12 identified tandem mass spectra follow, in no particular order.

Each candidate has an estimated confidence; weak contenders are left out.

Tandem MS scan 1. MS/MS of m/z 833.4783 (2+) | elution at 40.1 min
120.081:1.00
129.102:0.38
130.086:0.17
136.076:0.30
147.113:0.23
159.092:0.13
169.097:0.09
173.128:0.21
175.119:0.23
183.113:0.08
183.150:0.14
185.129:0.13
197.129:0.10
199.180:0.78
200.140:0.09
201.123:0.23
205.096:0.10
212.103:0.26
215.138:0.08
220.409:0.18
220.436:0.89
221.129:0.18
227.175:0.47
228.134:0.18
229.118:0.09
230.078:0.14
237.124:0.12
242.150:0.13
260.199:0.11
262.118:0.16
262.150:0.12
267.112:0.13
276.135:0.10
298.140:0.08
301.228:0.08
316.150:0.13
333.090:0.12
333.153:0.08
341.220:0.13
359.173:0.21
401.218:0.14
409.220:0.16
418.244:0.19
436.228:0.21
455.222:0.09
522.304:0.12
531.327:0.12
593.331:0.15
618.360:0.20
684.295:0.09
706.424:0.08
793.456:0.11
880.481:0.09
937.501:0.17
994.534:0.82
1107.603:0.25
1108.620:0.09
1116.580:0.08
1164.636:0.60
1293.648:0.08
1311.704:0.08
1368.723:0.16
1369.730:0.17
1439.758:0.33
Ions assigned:
120.081 → Imm-F
994.534 → y10
199.180 → a2
1164.636 → y12
227.175 → b2
1439.758 → y15
1107.603 → y11
175.119 → y1
201.123 → internal SI
173.128 → internal SI-28
228.134 → internal GLG
937.501 → y9
1369.730 → y14 iso1
262.118 → internal GFG
409.220 → y3
1368.723 → y14
242.150 → internal IAG
185.129 → internal IA
522.304 → y4
262.150 → y2
793.456 → y7
276.135 → internal AGF
205.096 → internal GF
880.481 → y8
706.424 → y6
1311.704 → y13
183.113 → internal SI-18
333.153 → internal AGFG
Top hit: IIAGFGLGGSSIALFSR
P(correct): 90%
PTMs: none
Species: Plasmodium falciparum

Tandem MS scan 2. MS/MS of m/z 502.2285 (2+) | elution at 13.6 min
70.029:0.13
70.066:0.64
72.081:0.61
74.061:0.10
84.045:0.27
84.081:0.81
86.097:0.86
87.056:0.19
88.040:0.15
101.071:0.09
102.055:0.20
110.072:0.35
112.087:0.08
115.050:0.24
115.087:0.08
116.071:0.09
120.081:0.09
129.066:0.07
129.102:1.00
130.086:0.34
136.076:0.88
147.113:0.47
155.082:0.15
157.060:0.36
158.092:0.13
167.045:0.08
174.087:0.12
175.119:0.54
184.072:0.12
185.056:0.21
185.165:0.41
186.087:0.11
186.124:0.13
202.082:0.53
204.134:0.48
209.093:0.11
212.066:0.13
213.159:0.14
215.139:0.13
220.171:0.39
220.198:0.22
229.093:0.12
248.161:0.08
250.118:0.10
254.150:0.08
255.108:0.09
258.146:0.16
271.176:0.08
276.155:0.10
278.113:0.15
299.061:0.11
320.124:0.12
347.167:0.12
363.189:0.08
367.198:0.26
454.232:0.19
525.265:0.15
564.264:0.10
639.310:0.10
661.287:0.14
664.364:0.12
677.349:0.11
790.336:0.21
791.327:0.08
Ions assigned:
129.102 → y1-18
136.076 → Imm-Y
84.081 → Imm-K-17
202.082 → b2
204.134 → y2
147.113 → y1
130.086 → y1-17
367.198 → y3
185.056 → b2-17
87.056 → Imm-N
454.232 → y4
525.265 → y5
186.124 → y2-18
184.072 → b2-18
174.087 → a2
639.310 → y6
Top hit: SNYNASYGK
P(correct): 99%
PTMs: none
Species: Plasmodium falciparum

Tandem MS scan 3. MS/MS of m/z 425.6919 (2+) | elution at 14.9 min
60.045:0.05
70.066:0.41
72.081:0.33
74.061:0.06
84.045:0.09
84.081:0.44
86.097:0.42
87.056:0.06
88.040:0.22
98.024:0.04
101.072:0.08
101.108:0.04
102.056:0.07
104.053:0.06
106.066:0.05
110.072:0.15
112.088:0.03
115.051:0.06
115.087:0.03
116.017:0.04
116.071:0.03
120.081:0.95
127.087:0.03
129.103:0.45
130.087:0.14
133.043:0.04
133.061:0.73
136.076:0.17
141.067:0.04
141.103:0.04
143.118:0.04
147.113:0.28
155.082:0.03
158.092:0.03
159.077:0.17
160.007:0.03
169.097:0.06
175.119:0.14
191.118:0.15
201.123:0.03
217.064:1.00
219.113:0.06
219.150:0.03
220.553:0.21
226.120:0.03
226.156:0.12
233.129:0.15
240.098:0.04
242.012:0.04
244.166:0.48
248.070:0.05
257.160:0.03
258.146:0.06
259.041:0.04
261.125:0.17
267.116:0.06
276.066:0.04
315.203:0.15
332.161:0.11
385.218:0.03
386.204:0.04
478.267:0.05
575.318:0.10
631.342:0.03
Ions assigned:
244.166 → y2
129.103 → y1-18
84.081 → Imm-K-17
70.066 → Imm-P
147.113 → y1
88.040 → a1
136.076 → Imm-Y
315.203 → y3
130.087 → y1-17
226.156 → y2-18
332.161 → internal PYA
575.318 → y5
478.267 → y4
248.070 → a2
101.108 → Imm-K
276.066 → b2
133.043 → Imm-C(cam)
Top hit: DC(cam)PYAPK
P(correct): 98%
PTMs: carbamidomethylation on C2
Species: Plasmodium falciparum

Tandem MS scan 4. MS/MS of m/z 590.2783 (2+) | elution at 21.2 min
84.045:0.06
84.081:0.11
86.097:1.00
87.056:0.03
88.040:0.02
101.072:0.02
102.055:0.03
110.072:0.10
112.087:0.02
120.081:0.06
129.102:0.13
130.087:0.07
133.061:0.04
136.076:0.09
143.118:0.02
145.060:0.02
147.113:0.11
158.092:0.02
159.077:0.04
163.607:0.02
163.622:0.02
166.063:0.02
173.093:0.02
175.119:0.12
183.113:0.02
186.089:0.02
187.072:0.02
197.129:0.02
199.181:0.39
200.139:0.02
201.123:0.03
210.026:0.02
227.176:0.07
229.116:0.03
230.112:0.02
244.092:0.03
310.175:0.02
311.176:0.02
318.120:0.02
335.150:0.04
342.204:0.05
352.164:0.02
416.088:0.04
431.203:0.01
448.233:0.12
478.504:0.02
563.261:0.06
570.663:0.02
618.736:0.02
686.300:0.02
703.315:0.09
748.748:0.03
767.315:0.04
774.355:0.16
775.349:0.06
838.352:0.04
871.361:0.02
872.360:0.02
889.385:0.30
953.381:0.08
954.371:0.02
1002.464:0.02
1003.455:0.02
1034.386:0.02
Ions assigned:
86.097 → Imm-L/I
199.181 → a2
889.385 → y8-64
774.355 → y7-64
175.119 → y1
448.233 → y3
703.315 → y6-64
953.381 → y8
227.176 → b2
563.261 → y4
342.204 → b3
159.077 → internal DA-28
335.150 → y2
838.352 → y7
767.315 → y6
201.123 → internal ID-28
229.116 → internal ID
244.092 → internal DAG
187.072 → internal DA
88.040 → Imm-D
318.120 → y2-17
1002.464 → y9-64
112.087 → Imm-R-17
158.092 → y1-17
431.203 → y3-17
Top hit: LIDAGM(ox)DIC(cam)R
P(correct): 99%
PTMs: oxidation on M6 and carbamidomethylation on C9
Species: Plasmodium falciparum

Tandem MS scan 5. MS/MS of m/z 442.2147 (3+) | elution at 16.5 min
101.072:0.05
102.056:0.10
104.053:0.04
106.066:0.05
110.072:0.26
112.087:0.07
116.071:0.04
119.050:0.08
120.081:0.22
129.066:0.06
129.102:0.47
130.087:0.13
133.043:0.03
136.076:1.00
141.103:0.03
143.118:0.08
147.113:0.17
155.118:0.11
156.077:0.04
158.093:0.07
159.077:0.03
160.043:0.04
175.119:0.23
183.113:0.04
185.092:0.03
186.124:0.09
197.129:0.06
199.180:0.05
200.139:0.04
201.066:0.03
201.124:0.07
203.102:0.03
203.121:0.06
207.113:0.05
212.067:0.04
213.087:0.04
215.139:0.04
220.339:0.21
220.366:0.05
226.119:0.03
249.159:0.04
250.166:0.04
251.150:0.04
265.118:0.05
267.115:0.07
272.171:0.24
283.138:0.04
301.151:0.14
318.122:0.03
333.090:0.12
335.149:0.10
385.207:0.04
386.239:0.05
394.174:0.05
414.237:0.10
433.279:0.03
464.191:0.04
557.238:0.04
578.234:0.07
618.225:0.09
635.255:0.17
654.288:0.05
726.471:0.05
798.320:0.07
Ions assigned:
136.076 → Imm-Y
175.119 → y1
635.255 → y5
301.151 → b3
102.056 → Imm-E
335.149 → y2
414.237 → b4
186.124 → b2
618.225 → y5-17
578.234 → y4
112.087 → Imm-R-17
158.093 → y1-17
798.320 → y6
386.239 → a4
283.138 → b3-18
464.191 → y3
133.043 → Imm-C(cam)
318.122 → y2-17
Top hit: GKDIIYGNEC(cam)R
P(correct): 99%
PTMs: carbamidomethylation on C10
Species: Plasmodium falciparum

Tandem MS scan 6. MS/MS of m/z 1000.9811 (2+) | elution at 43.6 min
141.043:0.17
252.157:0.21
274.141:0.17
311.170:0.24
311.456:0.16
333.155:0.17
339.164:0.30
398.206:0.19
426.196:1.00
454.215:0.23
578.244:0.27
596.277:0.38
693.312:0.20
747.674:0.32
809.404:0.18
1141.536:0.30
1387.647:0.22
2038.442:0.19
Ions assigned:
426.196 → b4
596.277 → y5
339.164 → b3
1141.536 → y10
311.170 → a3
454.215 → y3
1387.647 → b13-18
693.312 → y6-17
809.404 → y7
333.155 → internal NAF
Top hit: (pyro)-QNLSSTFVNAFVNAAFC(cam)K
P(correct): 90%
PTMs: cyclisation to pyroglutamate on the N-terminus and carbamidomethylation on C17
Species: Plasmodium falciparum

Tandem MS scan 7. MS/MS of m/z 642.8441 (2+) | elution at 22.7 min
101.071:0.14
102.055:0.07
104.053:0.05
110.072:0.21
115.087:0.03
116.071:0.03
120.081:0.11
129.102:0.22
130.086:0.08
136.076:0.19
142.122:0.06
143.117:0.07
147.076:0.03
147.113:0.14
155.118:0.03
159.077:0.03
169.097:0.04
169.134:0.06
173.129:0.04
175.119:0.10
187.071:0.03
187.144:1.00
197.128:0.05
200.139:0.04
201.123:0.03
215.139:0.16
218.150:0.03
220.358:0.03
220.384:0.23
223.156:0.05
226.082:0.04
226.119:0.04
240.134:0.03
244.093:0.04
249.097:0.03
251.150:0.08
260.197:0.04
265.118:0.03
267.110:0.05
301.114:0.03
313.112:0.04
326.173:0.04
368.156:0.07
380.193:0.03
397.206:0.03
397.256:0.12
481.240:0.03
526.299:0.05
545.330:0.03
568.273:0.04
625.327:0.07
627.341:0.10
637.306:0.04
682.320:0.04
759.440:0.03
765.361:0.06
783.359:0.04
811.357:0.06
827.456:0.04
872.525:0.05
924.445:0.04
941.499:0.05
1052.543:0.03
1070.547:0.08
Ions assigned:
187.144 → a2
129.102 → y1-18
110.072 → Imm-H
215.139 → b2
147.113 → y1
397.256 → y3
627.341 → y5
251.150 → internal HI
1070.547 → y9
130.086 → y1-17
368.156 → internal TEH
102.055 → Imm-E
267.110 → internal EH
197.128 → b2-18
941.499 → y8
223.156 → internal HI-28
526.299 → y4
827.456 → y7
226.082 → internal EN-18
260.197 → y2
173.129 → internal SI-28
244.093 → internal EN
326.173 → b3-18
380.193 → internal EHI
481.240 → internal ITEH
1052.543 → y9-18
201.123 → internal SI
249.097 → internal EH-18
Top hit: TIENSITEHIK
P(correct): 99%
PTMs: none
Species: Plasmodium falciparum

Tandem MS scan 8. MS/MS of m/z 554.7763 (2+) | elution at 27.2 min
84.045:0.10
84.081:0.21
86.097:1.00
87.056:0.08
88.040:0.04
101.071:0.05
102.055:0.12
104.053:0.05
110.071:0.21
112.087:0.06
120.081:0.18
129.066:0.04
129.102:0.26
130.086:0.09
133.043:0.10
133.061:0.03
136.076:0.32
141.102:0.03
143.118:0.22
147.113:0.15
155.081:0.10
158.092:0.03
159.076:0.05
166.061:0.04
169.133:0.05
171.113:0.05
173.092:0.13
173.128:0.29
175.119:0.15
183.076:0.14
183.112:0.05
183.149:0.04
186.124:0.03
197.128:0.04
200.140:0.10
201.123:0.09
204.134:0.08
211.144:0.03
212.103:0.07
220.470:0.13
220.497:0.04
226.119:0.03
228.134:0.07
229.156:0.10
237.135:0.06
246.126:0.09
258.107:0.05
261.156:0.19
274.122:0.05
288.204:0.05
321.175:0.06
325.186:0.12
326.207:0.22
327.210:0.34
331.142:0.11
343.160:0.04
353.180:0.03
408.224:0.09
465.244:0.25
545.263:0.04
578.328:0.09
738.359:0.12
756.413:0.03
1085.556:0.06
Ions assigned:
86.097 → Imm-L/I
129.102 → y1-18
465.244 → y5
84.081 → Imm-K-17
261.156 → y3
120.081 → Imm-F
147.113 → y1
183.076 → b2-18
173.092 → a2
102.055 → a1
738.359 → y7
331.142 → internal GIC(cam)
84.045 → Imm-E-18
133.043 → Imm-C(cam)
130.086 → y1-17
408.224 → y4
578.328 → y6
204.134 → y2
258.107 → b3
353.180 → b4-18
186.124 → y2-18
Top hit: EAGIC(cam)IGFGGK
P(correct): 99%
PTMs: carbamidomethylation on C5
Species: Plasmodium falciparum

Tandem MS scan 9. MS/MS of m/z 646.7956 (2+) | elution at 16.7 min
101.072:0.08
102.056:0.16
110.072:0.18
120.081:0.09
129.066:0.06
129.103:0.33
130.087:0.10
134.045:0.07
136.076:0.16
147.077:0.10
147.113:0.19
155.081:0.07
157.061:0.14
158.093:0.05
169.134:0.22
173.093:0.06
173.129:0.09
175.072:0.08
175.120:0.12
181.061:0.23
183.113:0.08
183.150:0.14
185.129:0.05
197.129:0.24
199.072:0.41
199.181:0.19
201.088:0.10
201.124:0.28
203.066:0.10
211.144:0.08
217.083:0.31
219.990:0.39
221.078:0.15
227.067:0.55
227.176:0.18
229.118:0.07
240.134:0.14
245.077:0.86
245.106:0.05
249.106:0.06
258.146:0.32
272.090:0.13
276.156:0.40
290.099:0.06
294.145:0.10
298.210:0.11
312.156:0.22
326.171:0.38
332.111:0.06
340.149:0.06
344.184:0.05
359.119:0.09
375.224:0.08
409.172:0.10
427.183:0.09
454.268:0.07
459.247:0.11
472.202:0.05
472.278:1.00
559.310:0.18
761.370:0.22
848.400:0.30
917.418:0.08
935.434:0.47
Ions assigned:
472.278 → y4
245.077 → b2
227.067 → b2-18
935.434 → y9
276.156 → y2
326.171 → internal PVE
129.103 → y1-18
258.146 → y2-18
217.083 → a2
848.400 → y8
201.124 → internal IS
197.129 → internal PV
169.134 → internal PV-28
761.370 → y7
147.113 → y1
559.310 → y5
102.056 → a1
157.061 → internal SS-18
272.090 → internal SSD-18
147.077 → internal SS-28
203.066 → internal SD
130.087 → y1-17
427.183 → b4-18
173.129 → internal IS-28
175.072 → internal SS
183.113 → internal IS-18
375.224 → y3
917.418 → y9-18
229.118 → internal DI
454.268 → y4-18
290.099 → internal SSD
340.149 → b3-18
Top hit: EDISSDSSPVEK
P(correct): 99%
PTMs: none
Species: Plasmodium falciparum

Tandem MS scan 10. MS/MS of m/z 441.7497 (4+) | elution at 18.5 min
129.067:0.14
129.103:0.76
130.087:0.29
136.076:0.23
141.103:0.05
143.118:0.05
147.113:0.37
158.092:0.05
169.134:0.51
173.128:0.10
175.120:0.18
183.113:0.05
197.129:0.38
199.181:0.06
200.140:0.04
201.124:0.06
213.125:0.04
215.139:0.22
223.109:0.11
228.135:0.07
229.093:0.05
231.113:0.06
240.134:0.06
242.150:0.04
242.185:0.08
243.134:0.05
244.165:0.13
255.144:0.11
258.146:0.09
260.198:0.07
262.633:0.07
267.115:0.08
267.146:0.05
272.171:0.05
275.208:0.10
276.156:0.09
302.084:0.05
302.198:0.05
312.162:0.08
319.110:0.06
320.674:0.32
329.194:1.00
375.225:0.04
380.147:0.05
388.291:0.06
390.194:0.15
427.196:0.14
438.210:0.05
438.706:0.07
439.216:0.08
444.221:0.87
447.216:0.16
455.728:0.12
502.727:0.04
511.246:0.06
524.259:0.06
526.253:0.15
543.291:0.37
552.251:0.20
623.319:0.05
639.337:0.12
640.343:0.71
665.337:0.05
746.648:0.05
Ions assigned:
129.103 → y1-18
147.113 → y1
130.087 → y1-17
552.251 → b4
447.216 → b7^2
390.194 → b6^2
275.208 → y2
438.706 → b7-17^2
511.246 → b8^2
388.291 → y3
524.259 → a4
665.337 → b5
438.210 → b7-18^2
502.727 → b8-17^2
Top hit: EREHLNNQLEILKK
P(correct): 99%
PTMs: none
Species: Plasmodium falciparum

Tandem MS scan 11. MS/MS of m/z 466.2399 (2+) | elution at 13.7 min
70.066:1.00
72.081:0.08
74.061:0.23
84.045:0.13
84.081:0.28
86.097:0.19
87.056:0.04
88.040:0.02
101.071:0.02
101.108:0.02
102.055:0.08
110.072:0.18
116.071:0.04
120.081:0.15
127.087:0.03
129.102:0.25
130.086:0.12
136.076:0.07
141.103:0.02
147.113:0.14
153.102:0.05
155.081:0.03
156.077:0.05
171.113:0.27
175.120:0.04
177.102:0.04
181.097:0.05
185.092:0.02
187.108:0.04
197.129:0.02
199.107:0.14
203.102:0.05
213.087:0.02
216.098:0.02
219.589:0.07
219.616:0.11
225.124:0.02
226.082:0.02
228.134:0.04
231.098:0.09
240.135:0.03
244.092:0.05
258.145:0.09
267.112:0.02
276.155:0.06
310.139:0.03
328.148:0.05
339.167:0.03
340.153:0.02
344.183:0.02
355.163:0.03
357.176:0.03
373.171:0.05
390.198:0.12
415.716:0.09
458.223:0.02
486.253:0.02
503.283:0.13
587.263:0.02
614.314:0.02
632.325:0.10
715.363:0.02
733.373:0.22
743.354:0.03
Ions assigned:
70.066 → Imm-P
84.081 → Imm-K-17
171.113 → a2
129.102 → y1-18
74.061 → a1
733.373 → y6
86.097 → Imm-L/I
147.113 → y1
199.107 → b2
503.283 → y4
84.045 → Imm-E-18
390.198 → y3
130.086 → y1-17
632.325 → y5
415.716 → y7^2
231.098 → internal TE
258.145 → y2-18
102.055 → Imm-E
276.155 → y2
373.171 → y3-17
181.097 → b2-18
203.102 → internal TE-28
328.148 → internal PTE
244.092 → internal NE
228.134 → internal LN
87.056 → Imm-N
357.176 → internal ELN
310.139 → internal PTE-18
339.167 → internal ELN-18
486.253 → y4-17
213.087 → internal TE-18
614.314 → y5-18
101.108 → Imm-K
344.183 → internal TEL
715.363 → y6-18
216.098 → internal NE-28
226.082 → internal NE-18
458.223 → internal TELN
Top hit: TPTELNEK
P(correct): 99%
PTMs: none
Species: Plasmodium falciparum

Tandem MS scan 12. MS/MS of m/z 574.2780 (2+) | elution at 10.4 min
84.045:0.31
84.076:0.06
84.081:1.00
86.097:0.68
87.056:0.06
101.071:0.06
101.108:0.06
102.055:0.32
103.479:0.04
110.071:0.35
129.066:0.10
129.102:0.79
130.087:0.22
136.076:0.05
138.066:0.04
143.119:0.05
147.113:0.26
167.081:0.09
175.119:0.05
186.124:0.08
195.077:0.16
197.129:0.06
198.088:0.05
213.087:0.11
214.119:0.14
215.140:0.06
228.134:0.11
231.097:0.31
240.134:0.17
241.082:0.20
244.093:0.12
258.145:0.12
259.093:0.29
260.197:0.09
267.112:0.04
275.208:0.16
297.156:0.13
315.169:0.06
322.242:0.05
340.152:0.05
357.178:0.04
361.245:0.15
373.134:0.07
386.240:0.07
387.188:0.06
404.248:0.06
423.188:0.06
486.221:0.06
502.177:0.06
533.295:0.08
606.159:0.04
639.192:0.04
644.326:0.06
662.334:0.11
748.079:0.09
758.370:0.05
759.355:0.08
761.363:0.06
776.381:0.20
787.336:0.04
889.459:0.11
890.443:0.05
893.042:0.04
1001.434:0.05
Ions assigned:
84.081 → Imm-K-17
129.102 → y1-18
86.097 → Imm-L/I
102.055 → a1
84.045 → Imm-E-18
231.097 → a2
259.093 → b2
147.113 → y1
130.087 → y1-17
241.082 → b2-18
776.381 → y6
275.208 → y2
258.145 → y4-18^2
662.334 → y5
889.459 → y7
533.295 → y4
759.355 → y6-17
373.134 → internal NEE
386.240 → y3-18
101.108 → Imm-K
387.188 → internal EEK
404.248 → y3
486.221 → b4
502.177 → internal NEEE
87.056 → Imm-N
644.326 → y5-18
758.370 → y6-18
1001.434 → b8
357.178 → internal ELN
Top hit: EELNEEEKK
P(correct): 99%
PTMs: none
Species: Plasmodium falciparum

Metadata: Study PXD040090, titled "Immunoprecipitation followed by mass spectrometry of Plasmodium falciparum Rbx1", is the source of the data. Organism(s): Plasmodium falciparum 3D7. Interaction partners of the Plasmodium falciparum RING-box protein Rbx1 were identified by Myc-Trap immunoprecipitation from parasites episomally expressing myc-tagged PfRbx1. Wild type D10 parasites processed the same way served as the control, with three experiments each. The digestion used trypsin. Instrument used: Q Exactive HF. Fragmentation used: HCD.